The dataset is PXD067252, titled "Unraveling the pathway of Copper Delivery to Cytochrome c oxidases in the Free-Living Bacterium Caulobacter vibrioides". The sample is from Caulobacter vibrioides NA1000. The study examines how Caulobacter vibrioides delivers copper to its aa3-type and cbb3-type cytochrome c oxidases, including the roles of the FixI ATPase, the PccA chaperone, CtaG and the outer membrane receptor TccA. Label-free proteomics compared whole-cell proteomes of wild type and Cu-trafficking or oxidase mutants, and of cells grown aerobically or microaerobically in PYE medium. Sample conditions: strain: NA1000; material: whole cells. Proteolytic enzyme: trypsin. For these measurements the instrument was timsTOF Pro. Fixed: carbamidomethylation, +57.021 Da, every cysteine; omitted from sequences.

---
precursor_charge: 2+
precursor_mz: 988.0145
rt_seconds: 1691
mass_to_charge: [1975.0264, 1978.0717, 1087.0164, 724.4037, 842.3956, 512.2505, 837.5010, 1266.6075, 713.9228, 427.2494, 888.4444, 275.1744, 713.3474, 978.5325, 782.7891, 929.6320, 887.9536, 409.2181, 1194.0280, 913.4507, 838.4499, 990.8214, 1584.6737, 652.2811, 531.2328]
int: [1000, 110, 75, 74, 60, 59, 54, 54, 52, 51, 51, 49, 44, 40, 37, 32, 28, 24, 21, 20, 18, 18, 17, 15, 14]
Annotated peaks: y9 (837.5010), y16^2 (724.4037), y19^2 +PDD (887.9536), b7 (713.3474), b8 +E (842.3956), b14 (1266.6075), y4-NH3 (409.2181), precursor (1975.0264)
Peptide: TVPDDGKEPAGAAGVALPPGR
Match confidence: 90%
Elemental formula: C85H139N25O29
Calculated monoisotopic mass: 1974.0171 Da
Error: -1.3 ppm
Intensity explained: 66%
Backbone bonds with an ion: 6 of 20
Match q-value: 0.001
Source protein: peptidoglycan lytic exotransglycosylase (CCNA_03856, A0A0H3CDC9)
Location: 295-315
Taxon: Caulobacter vibrioides